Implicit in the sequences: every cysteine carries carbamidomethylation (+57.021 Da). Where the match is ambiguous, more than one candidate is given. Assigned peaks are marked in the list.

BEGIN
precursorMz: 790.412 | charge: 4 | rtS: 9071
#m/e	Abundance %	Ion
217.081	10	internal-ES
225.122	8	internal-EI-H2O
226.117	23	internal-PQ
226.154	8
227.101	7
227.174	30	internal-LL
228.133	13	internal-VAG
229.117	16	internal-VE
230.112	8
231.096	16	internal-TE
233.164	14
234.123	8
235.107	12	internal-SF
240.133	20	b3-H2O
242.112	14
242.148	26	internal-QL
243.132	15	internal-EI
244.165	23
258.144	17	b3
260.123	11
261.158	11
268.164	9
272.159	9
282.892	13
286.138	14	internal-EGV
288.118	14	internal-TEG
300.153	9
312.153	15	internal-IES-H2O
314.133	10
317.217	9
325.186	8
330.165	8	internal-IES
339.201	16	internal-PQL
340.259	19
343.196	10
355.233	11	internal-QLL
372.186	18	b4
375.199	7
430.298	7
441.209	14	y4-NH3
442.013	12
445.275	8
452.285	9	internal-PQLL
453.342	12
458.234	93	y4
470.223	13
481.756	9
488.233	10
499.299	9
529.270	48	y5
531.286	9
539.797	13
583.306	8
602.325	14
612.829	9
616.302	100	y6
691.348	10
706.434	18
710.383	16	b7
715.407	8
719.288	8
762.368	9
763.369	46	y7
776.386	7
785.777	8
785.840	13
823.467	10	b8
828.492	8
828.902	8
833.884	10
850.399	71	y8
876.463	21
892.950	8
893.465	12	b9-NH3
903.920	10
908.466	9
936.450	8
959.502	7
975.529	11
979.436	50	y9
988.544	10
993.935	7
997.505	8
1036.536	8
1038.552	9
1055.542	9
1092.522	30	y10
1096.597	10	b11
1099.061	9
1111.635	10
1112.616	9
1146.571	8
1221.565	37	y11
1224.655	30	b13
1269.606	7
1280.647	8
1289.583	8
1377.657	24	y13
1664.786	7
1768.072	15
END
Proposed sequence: ASVNPQLLSSVAGLLTTEGVEIESFSAPADR
Certainty: firm
PTMs: none
Calculated monoisotopic mass: 3157.6143 Da
Explained intensity: 58%
Bonds covered: 15 of 30
Species: Sparus aurata
Precursor neutral mass: 3157.619 Da

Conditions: This sample is of Sparus aurata origin. Experimental condition: material: skin mucus; treatment: repeated net-handling. The sample was digested using trypsin. The spectra were recorded on Q Exactive.